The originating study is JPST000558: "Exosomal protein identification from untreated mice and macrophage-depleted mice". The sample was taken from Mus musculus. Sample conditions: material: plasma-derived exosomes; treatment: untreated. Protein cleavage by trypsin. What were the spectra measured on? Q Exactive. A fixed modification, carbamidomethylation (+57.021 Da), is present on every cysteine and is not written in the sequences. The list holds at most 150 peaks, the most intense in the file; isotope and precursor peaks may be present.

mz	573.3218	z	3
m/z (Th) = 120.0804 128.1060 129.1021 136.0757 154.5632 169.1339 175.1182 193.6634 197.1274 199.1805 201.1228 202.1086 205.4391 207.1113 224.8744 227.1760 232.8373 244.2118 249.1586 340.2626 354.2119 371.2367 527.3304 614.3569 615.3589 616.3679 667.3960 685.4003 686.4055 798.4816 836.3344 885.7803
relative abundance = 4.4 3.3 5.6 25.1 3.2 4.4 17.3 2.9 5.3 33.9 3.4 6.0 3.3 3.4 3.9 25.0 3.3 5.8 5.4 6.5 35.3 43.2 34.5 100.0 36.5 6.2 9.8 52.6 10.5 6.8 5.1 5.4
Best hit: LLIYDTSNLASGVPVR [firm, 99%]
Order not shown by the fragments: Y4-N8, G12-V13, P14-V15
Peak assignments: 614.36 is y6 | 685.40 is y7 | 371.24 is y3 | 615.36 is y6 iso1 | 354.21 is y3-NH3 | 527.33 is y5 | 199.18 is a2 | 136.08 is immonium Y | 227.18 is b2 | 175.12 is y1 | 686.41 is y7 iso1 | 667.40 is y7-H2O | 798.48 is y8 | 340.26 is b3 | 616.37 is y6 iso2 | 197.13 is int VP | 169.13 is int VP-CO